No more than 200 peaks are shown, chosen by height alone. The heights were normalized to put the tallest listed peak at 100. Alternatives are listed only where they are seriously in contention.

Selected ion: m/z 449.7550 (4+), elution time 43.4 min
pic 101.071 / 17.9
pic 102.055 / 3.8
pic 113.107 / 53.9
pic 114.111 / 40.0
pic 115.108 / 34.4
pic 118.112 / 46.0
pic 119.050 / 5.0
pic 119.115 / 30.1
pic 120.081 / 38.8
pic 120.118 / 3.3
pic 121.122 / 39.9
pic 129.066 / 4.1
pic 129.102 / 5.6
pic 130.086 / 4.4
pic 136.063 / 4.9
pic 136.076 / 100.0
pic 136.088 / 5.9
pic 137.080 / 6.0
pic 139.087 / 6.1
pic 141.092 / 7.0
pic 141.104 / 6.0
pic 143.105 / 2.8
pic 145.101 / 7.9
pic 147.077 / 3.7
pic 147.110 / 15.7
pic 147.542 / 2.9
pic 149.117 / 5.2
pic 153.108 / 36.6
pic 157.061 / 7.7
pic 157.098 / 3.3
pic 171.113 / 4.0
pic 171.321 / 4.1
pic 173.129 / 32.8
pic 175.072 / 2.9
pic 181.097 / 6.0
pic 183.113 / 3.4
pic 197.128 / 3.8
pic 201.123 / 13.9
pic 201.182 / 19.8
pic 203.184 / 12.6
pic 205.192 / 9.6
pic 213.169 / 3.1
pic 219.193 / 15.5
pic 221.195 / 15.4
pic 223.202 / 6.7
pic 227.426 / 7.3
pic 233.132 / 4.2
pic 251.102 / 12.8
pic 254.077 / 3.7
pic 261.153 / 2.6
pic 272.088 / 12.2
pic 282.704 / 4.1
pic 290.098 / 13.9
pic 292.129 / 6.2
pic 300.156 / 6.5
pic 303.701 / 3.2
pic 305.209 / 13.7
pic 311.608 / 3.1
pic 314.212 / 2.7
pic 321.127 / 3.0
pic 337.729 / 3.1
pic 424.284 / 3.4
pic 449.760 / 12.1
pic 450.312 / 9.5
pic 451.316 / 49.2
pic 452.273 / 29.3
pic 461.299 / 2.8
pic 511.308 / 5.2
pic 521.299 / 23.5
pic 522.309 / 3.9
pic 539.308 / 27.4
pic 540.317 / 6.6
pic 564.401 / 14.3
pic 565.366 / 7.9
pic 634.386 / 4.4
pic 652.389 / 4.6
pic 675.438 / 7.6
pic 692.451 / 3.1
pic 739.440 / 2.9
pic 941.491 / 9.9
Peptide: [iTRAQ8plex]-FSISSDYQLK[iTRAQ8plex]
Reliability: 99%
Elemental formula: C68[13C]14H130N18[15N]2O24
Theoretical neutral mass: 1794.9977 Da
Cleavages seen: 7 of 9
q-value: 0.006
Order not shown by the fragments: S5-D6, L9-K10
Ion assignments: y2 = 564.401; y2(2+) = 282.704; y3 = 692.451; b1 = 452.273; b2 = 539.308; b3 = 652.389; b4 = 739.440; b6 = 941.491; y3-NH3 = 675.438; b2-H2O = 521.299; b3-H2O = 634.386; a1 = 424.284; a2 = 511.308; int SSD-H2O = 272.088; int SSD = 290.098; imm Q = 101.071; imm Y = 136.076; cleaved tag = 305.209; tag reporter = 113.107; tag reporter = 114.111; tag reporter = 115.108; tag reporter = 118.112; tag reporter = 119.115; tag reporter = 120.118; tag reporter = 121.122; imm Y iso1 = 137.080; b2 iso1 = 540.317

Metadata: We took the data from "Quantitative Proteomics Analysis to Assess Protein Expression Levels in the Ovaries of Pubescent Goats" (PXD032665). The biological source of the sample is Capra hircus. Conditions of this sample: strain: Anhui white goat; material: ovary; itraq mix: prepubertal and pubertal ovaries. Peptides were produced with trypsin as the protease. Data were collected on Q Exactive HF.